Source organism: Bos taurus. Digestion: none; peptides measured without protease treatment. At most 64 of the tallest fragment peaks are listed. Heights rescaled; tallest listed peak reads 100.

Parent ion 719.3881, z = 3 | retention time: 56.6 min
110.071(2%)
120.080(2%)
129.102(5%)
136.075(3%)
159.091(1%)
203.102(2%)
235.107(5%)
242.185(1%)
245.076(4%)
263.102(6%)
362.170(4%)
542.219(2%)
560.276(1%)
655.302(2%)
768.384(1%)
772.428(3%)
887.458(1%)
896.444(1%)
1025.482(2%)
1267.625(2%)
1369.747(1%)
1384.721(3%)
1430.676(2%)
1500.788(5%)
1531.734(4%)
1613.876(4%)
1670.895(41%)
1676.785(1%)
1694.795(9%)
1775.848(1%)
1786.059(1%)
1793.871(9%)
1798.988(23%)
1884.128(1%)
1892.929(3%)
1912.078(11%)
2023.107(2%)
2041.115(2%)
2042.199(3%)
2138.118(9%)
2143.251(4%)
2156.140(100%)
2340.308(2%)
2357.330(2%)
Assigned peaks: b2 = 245.076; y5 = 560.276; y7 = 772.428; y8 = 887.458; y12 = 1369.747; b12 = 1384.721; y13 = 1500.788; y14 = 1613.876; y15 = 1670.895; y16 = 1798.988; y17 = 1912.078; y18-H2O = 2023.107; y18 = 2041.115; precursor = 2156.140
Best match: DELKGIMVRNIDLVAQRGE - 99%
PTMs: none | Theoretical neutral mass: 2155.1419 Da | Precursor error: +0.2 ppm | Bond coverage: 10 of 18 | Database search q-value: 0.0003 | Protein: Vesicle-associated membrane protein 7 (VAMP7, Q17QI5) | Protein positions: 134-152 | Taxon: Bos taurus | Neutral mass: 2155.142 Da
Probable second peptide in the scan: DFVVYTYNKEGALISDHPS [z=3] - y2 = 203.102; b2 = 263.102; b3 = 362.170; y5 = 542.219; y6 = 655.302; y7 = 768.384; y9 = 896.444; y10 = 1025.482; y12 = 1267.625; y13 = 1430.676; y14 = 1531.734; y15 = 1694.795; y16 = 1793.871; y17 = 1892.929